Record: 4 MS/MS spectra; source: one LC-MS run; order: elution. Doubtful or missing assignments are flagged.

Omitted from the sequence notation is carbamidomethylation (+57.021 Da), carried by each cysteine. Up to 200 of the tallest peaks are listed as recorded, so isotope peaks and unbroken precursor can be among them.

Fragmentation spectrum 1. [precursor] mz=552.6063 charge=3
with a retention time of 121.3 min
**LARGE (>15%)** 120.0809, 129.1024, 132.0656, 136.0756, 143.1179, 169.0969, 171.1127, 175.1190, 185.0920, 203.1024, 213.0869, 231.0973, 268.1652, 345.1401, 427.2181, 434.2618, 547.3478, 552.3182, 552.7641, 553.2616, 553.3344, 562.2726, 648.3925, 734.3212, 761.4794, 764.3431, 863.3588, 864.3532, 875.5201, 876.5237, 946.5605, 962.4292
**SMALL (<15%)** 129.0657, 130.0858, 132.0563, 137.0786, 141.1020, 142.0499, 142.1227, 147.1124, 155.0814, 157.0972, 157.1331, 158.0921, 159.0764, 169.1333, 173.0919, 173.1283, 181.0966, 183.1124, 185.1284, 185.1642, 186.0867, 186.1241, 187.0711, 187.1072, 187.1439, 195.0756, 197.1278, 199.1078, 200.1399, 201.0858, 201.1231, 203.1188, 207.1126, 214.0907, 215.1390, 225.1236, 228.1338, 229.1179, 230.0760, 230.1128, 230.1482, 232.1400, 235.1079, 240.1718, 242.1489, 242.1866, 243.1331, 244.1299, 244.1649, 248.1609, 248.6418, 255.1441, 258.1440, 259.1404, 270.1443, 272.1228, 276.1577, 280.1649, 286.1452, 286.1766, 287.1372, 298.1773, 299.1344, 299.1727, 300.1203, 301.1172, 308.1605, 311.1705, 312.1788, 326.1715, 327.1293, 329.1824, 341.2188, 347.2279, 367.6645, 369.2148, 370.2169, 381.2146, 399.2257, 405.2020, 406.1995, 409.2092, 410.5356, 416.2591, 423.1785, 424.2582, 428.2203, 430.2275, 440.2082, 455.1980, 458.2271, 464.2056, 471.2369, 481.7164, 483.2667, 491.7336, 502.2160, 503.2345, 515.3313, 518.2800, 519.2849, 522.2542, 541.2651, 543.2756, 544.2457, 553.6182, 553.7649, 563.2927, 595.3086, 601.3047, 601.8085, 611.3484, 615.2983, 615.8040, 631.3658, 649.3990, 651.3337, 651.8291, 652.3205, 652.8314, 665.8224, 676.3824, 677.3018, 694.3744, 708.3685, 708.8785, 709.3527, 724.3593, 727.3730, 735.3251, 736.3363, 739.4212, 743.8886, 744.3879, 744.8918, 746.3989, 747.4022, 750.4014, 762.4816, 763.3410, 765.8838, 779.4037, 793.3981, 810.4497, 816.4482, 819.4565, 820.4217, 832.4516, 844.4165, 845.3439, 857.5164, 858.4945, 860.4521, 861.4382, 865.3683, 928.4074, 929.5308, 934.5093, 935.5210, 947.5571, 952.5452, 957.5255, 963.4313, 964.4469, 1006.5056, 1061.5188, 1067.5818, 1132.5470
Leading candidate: [Delta:H(2)C(2)]-EGITPAVVEGDSYHR
Match confidence: 85%
Other possibilities: -
PTMs: an acetaldehyde adduct on the N-terminus; Monoisotopic mass: 1654.7951 Da; Share of listed intensity explained: 22%; Bond coverage: 12 of 14; Precursor neutral mass: 1654.797 Da
Fragment matches: immonium Y (136.08); immonium Y 13C (137.08); y1-NH3 (158.09); y1 (175.12); a2 (185.09); b2-H2O (195.08); b2 (213.09); b2 13C (214.09); internal PAV (268.17); internal TPA (270.14); a3 (298.18); b3-H2O (308.16); y2 (312.18); b3 (326.17); y6²⁺ (367.66); internal GITP (369.21); internal GITP 13C (370.22); a4 (399.23); b4-H2O (409.21); y7-H2O²⁺ (423.18); b4 (427.22); b4 13C (428.22); y8²⁺ (481.72); y4 (562.27); b6 (595.31); y11²⁺ (615.30); y11²⁺ 13C (615.80); y12²⁺ (665.82); y5 (677.30); b7 (694.37); y6 (734.32); y6 13C (735.33); y7 (863.36); y8 (962.43); y8 13C (963.43); y10 (1132.55)

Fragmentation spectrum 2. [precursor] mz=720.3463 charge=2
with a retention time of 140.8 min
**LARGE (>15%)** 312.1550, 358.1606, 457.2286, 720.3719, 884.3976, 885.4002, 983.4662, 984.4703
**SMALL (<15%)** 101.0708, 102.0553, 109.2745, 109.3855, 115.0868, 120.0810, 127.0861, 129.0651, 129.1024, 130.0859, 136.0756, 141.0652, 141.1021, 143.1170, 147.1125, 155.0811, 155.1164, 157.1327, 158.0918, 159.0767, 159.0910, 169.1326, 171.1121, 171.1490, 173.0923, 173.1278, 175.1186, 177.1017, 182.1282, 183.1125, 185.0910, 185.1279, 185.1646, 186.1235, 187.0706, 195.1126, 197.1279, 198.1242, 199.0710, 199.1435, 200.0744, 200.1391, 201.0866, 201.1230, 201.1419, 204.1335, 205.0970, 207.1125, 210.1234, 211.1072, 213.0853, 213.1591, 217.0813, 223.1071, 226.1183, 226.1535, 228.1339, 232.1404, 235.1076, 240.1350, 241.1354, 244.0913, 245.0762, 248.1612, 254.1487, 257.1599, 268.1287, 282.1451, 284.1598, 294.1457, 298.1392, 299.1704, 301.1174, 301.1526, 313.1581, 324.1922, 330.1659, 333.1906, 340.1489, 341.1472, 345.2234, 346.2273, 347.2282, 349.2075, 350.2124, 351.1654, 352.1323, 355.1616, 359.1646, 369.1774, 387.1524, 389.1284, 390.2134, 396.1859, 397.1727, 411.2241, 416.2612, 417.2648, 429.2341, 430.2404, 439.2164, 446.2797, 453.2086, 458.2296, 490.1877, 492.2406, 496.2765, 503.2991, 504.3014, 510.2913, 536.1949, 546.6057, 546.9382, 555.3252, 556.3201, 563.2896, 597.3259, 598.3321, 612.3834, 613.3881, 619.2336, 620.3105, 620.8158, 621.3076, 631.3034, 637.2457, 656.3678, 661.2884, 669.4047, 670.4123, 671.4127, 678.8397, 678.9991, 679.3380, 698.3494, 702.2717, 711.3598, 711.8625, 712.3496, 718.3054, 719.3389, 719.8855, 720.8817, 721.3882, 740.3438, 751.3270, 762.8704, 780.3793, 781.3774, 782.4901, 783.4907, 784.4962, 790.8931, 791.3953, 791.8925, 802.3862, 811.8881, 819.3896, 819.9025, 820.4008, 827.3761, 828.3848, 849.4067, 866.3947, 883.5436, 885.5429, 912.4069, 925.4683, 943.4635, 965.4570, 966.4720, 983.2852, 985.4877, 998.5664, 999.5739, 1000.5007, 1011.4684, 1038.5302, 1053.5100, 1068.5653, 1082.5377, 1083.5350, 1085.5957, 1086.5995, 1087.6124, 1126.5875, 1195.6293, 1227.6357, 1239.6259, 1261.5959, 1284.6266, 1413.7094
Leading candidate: DT[Formyl]LVVGDDTFTTK
Match confidence: 40%
Other possibilities: [Formyl]-DTLVVGDDTFTTK (20%)
Precursor neutral mass: 1438.678 Da
Fragment matches for the first candidate: immonium F (120.08); y1-H2O (129.10); y1-NH3 (130.09); y1 (147.11); internal VV-CO (171.15); internal LV-CO (185.16); internal VV (199.14); internal LV (213.16); a2 (217.08); b2 (245.08); y2 (248.16); a3 (330.17); b3-H2O (340.15); y3 (349.21); y3 13C (350.21); b3 (358.16); b3 13C (359.16); internal VGDD (387.15); internal GDDT (389.13); a4 (429.23); a4 13C (430.24); b4-H2O (439.22); b4 (457.23); b4 13C (458.23); y9²⁺ (492.24); y4 (496.28); y5 (597.33); y5 13C (598.33); y6 (712.35); y7 (827.38); y7 13C (828.38); y8-H2O (866.39); y8 (884.40); y8 13C (885.40); y9-H2O (965.46); y9 (983.47); y9 13C (984.47); y10 (1082.54); y10 13C (1083.54); y11 (1195.63)

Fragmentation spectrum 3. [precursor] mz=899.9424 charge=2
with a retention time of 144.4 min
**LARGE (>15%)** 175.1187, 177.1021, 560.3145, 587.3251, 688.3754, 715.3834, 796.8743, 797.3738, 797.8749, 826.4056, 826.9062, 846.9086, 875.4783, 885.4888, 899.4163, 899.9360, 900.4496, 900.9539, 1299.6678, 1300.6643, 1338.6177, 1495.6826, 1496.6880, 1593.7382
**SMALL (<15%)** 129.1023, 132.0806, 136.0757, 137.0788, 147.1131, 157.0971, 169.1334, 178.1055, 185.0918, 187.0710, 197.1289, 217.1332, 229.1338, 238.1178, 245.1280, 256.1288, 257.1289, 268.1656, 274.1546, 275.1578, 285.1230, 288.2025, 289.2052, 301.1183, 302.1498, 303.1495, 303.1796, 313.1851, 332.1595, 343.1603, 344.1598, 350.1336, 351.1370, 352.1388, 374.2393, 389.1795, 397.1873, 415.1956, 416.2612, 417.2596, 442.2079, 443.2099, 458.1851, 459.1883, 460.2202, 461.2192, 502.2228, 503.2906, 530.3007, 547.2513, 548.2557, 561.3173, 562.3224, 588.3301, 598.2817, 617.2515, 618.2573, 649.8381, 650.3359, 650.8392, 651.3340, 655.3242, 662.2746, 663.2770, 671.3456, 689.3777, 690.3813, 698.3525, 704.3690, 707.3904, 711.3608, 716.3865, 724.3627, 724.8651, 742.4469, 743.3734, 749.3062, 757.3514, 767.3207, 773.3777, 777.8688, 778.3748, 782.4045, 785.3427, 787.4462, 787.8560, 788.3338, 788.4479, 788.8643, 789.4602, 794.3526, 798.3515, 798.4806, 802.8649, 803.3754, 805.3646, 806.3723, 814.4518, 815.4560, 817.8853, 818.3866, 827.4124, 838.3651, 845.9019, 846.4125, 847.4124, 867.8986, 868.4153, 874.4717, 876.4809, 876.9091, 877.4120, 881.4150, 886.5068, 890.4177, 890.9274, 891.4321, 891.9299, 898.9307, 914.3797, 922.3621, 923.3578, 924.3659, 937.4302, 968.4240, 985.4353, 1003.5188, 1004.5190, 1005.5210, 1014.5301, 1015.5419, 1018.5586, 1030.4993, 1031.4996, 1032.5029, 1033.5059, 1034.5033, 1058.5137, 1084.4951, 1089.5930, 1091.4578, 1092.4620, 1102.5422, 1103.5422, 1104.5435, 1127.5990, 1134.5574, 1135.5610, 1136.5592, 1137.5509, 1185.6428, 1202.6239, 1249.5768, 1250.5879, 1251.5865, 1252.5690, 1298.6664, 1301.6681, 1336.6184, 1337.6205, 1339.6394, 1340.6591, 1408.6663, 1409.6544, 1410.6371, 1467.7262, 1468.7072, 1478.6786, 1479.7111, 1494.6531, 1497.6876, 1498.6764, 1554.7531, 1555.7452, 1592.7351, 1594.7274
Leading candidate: FPSQN[Ammonia-loss]DLEAVQGNIQR
Match confidence: 70%
Other possibilities: -
Precursor neutral mass: 1797.870 Da
Fragment matches: y1 (175.12); a2 (217.13); b2 (245.13); y2 (303.18); b3 (332.16); y3 (416.26); b4-H2O (442.21); b4-H2O 13C (443.21); b4 (460.22); b4 13C (461.22); y4 (530.30); y5 (587.33); y5 13C (588.33); y6-NH3 (698.35); y6 (715.38); y6 13C (716.39); a7 (757.35); b7 (785.34); y7 (814.45); y7 13C (815.46); y15-NH3²⁺ (817.89); y15-NH3²⁺ 13C (818.39); y15²⁺ (826.41); y15²⁺ 13C (826.91); y15²⁺ 13C2 (827.41); y8 (885.49); parent²⁺ (899.94); b8 (914.38); b9 (985.44); y9 (1014.53); y9 13C (1015.54); b10 (1084.50); y13 (1467.73); a14 (1468.71); b14-H2O (1478.68); b14 (1496.69); b14 13C (1497.69); y14 (1554.75); y14 13C (1555.75)

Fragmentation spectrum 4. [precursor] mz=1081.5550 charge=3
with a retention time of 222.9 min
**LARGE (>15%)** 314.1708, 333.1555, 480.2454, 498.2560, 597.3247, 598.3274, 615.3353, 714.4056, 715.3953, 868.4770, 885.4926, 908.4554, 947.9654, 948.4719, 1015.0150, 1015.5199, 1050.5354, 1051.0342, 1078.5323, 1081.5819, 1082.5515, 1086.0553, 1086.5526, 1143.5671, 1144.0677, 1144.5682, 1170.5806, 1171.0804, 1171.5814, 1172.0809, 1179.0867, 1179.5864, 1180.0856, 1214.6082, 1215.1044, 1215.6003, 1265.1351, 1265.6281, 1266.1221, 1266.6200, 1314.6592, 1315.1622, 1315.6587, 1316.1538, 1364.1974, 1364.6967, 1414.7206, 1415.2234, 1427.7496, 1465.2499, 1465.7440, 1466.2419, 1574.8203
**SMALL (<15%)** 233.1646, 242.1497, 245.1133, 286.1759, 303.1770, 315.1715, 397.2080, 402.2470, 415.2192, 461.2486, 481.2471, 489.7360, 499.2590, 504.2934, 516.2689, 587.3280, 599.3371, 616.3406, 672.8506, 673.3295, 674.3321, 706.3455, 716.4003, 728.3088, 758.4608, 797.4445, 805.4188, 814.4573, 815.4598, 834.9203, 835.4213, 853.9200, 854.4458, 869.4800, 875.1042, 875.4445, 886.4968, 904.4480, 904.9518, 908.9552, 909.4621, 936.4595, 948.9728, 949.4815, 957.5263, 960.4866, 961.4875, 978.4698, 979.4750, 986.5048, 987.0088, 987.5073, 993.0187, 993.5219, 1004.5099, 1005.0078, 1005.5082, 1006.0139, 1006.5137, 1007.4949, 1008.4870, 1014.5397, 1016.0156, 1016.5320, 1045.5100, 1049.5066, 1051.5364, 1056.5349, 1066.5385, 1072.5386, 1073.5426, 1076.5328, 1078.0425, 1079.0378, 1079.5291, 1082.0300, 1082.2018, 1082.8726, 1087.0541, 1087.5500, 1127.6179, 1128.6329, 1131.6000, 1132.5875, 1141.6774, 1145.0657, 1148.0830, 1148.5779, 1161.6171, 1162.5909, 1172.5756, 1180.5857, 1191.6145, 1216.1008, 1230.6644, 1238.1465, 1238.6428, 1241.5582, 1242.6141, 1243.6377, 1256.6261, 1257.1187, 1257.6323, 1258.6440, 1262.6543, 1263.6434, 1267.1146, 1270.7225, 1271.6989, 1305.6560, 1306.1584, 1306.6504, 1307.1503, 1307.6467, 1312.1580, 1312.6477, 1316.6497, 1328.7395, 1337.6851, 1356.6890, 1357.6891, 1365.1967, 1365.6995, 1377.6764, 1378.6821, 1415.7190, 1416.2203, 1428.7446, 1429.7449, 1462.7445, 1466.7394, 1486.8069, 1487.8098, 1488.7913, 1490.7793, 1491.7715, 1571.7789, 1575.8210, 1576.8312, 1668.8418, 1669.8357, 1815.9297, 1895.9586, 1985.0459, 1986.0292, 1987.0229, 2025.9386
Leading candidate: S[Formyl]VVTTVVTAADAAGRFPSQNDLEAVQGNIQR
Match confidence: 45%
Other possibilities: [Formyl]-SVVTTVVTAADAAGRFPSQNDLEAVQGNIQR (45%)
Precursor neutral mass: 3241.643 Da
Fragment matches for the first candidate: internal IQ (242.15); a3 (286.18); y2 (303.18); b3 (314.17); b3 13C (315.17); b4-H2O (397.21); b4 (415.22); b5-H2O (498.26); b5-H2O 13C (499.26); b5 (516.27); y5 (587.33); b6-H2O (597.32); b6-H2O 13C (598.33); b6 (615.34); b6 13C (616.34); b7 (714.41); b8-H2O (797.44); y7 (814.46); b8 (815.46); y15²⁺ (834.92); y15²⁺ 13C (835.42); b9-H2O (868.48); b9-H2O 13C (869.48); y8 (885.49); y8 13C (886.50); y16²⁺ (908.46); y16²⁺ 13C (908.96); y16²⁺ 13C2 (909.46); b10 (957.53); y17²⁺ (986.50); y17²⁺ 13C (987.01); y17²⁺ 13C2 (987.51); y9 (1014.54); y18²⁺ (1015.02); y18²⁺ 13C (1015.52); y18²⁺ 13C2 (1016.02); b21-H2O²⁺ (1049.51); y19²⁺ (1050.54); y19²⁺ 13C (1051.03); y19²⁺ 13C2 (1051.54); y20²⁺ (1086.06); y20²⁺ 13C (1086.55); y20²⁺ 13C2 (1087.05); y20²⁺ 13C3 (1087.55); y10 (1127.62); y21²⁺ (1143.57); y21²⁺ 13C (1144.07); y21²⁺ 13C2 (1144.57); y21²⁺ 13C3 (1145.07); b23-H2O²⁺ (1170.58); b23-H2O²⁺ 13C (1171.08); b23-H2O²⁺ 13C2 (1171.58); b23-H2O²⁺ 13C3 (1172.08); y22²⁺ (1179.09); y22²⁺ 13C (1179.59); y22²⁺ 13C2 (1180.09); y22²⁺ 13C3 (1180.59); y24-NH3²⁺ (1256.63); y24-NH3²⁺ 13C (1257.12); y24²⁺ (1265.14); y24²⁺ 13C (1265.63); y24²⁺ 13C2 (1266.12); y24²⁺ 13C3 (1266.62); y25-H2O²⁺ (1305.66); y25-H2O²⁺ 13C (1306.16); y25-H2O²⁺ 13C2 (1306.65); y25-H2O²⁺ 13C3 (1307.15); y25²⁺ (1314.66); y25²⁺ 13C (1315.16); y25²⁺ 13C2 (1315.66); y25²⁺ 13C3 (1316.15); y12 (1356.69); y12 13C (1357.69); y26²⁺ (1364.20); y26²⁺ 13C (1364.70); y26²⁺ 13C2 (1365.20); y26²⁺ 13C3 (1365.70); y27²⁺ (1414.72); y27²⁺ 13C (1415.22); y27²⁺ 13C2 (1415.72); y27²⁺ 13C3 (1416.22); b15 (1427.75); b15 13C (1428.74); b15 13C2 (1429.74); y28²⁺ (1465.25); y28²⁺ 13C (1465.74); y28²⁺ 13C2 (1466.24); y28²⁺ 13C3 (1466.74); y14 (1571.78); b16 (1574.82); b16 13C (1575.82); b16 13C2 (1576.83); y15 (1668.84); y15 13C (1669.84)

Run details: Sample conditions: organism: Synechococcus; treatment: cyanophage infection. The protease here was trypsin. Fragment spectra were generated by HCD and measured on Q Exactive.